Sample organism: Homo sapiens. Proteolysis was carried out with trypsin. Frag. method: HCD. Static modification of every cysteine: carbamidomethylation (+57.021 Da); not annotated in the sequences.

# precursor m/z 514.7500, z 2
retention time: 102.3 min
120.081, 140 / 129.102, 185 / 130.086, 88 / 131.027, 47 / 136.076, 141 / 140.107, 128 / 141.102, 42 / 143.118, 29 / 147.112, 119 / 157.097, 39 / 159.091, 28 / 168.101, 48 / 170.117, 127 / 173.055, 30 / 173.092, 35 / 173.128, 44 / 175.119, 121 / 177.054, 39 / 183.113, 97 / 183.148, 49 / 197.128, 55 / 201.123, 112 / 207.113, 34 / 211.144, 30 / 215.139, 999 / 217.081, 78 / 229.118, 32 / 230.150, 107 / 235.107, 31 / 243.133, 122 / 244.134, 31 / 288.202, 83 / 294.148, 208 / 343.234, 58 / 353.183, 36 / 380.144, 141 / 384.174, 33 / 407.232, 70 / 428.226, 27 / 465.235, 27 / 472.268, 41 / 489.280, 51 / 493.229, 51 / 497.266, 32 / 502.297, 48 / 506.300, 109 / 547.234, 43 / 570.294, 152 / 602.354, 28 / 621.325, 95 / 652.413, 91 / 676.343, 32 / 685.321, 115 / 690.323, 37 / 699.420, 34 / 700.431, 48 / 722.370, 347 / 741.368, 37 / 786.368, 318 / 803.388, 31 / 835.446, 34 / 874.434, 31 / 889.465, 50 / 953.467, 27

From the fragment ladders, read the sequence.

Precursor m/z = 514.7500, charge = 2+, neutral mass = 1027.485 Da.

From the C-terminus, the y series, with water plus one proton (19.018) as its origin:
y1 147.112: +128.094 = K
y2 294.148: +147.036 = M(+15.99)
y3 407.232: +113.084 = L/I
y4 570.294: +163.062 = Y
y5 685.321: +115.027 = D
y6 786.368: +101.047 = T
Gap from the last y ion to MH+: 242.12 = a mass that would fit E + L/I, or K + N

That gives [gap 242.12]TDYLM(ox)K; these steps do not settle the rest. I and L are not distinguished.

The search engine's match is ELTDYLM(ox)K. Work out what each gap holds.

EL weighs 242.127, for the gap of 242.12.
Its calculated mass is 1027.490 Da, and the precursor gives 1027.485.

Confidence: 0.99
Assignments:
129.10: y1-H2O
130.09: y1-NH3
136.08: imm(Y)
147.11: y1
215.14: a2
217.08: internal TD
230.15: y2-CH4SO
243.13: b2
294.15: y2
343.23: y3-CH4SO
380.14: internal TDY
407.23: y3
493.23: internal LTDY
506.30: y4-CH4SO
570.29: y4
621.33: y5-CH4SO
685.32: y5
722.37: y6-CH4SO
786.37: y6